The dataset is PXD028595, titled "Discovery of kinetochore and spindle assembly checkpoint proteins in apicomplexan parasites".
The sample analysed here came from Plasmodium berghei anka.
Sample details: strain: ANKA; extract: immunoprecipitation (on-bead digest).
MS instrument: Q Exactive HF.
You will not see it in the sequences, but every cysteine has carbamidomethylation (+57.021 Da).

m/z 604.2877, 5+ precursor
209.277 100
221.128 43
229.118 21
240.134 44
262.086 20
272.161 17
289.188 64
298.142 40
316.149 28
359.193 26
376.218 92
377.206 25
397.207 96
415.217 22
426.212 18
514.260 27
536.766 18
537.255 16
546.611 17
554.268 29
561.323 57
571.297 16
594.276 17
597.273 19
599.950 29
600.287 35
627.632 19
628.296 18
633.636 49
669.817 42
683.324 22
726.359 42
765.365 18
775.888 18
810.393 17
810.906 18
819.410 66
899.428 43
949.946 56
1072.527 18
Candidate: unidentified
Precursor neutral mass: 3016.402 Da